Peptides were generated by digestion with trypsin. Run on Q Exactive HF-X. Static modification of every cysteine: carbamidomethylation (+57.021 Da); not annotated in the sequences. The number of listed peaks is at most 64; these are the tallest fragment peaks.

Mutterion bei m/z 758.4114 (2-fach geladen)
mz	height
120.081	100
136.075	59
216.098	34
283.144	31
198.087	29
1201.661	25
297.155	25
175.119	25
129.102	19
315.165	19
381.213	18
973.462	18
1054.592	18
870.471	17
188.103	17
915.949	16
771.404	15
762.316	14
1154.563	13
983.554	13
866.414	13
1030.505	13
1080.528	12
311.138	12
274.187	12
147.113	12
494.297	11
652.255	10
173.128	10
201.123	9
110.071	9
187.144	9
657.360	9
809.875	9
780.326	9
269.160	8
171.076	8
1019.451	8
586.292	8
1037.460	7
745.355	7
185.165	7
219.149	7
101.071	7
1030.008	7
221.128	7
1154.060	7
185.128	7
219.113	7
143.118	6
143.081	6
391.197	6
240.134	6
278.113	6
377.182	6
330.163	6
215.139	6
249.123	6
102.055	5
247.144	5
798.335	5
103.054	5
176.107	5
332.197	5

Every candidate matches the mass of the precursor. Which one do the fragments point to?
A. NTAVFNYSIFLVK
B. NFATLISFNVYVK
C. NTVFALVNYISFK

C = NTVFALVNYISFK. Matches among the b and y ions: 3 for A, 1 for B and 11 for C.

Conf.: very high, 99%
Fragment ions: 120.081 imm(F), 129.102 y1-H2O, 136.075 imm(Y), 147.113 y1, 173.128 int. TV-CO, 185.128 int. AL, 188.103 a2, 198.087 b2-H2O, 201.123 int. TV, 216.098 b2, 219.113 int. FA, 219.149 int. VF-CO, 247.144 int. VF, 278.113 int. NY, 297.155 b3-H2O, 315.165 b3, 332.197 int. FAL, 377.182 int. VNY, 381.213 y3, 391.197 int. NYI, 494.297 y4, 657.360 y5, 771.404 y6, 870.471 y7, 983.554 y8, 1054.592 y9, 1201.661 y10